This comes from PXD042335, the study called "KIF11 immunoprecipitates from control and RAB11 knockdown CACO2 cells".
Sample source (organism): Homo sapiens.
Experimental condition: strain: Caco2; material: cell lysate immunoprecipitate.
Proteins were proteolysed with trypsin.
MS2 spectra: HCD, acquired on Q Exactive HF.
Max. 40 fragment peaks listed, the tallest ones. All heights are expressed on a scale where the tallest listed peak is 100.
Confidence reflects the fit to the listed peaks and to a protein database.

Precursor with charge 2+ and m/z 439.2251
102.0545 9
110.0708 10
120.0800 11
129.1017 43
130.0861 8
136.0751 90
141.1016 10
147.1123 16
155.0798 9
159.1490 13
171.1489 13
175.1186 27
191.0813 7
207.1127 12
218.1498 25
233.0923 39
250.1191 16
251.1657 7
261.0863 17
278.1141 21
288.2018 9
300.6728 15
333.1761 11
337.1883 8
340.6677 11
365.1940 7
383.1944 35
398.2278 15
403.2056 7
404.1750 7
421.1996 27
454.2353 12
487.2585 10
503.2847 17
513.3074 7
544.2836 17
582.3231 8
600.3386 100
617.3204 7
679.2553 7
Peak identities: 147.1123 y1 +K, 218.1498 y2 +A, 333.1761 y3 +D, 503.2847 y5 +GL, 600.3386 y6 +P, 300.6728 y6²⁺, 278.1141 b2 +YN, 129.1017 y1-H2O, 130.0861 y1-NH3, 582.3231 y6-H2O, 261.0863 b2-NH3, 250.1191 a2, 383.1944 int. PGLD, 136.0751 Y immonium
Matches:
* YNPGLDAK [confident]
Modified residues: none | Formula: C39H60N10O13 | Theoretical neutral mass: 876.4341 Da | Backbone bonds with an ion: 5 of 7 | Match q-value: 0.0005 | Protein: Short-chain dehydrogenase/reductase family 9C member 7 (SDR9C7, Q8NEX9) | Protein positions: 277-284 | Species: Homo sapiens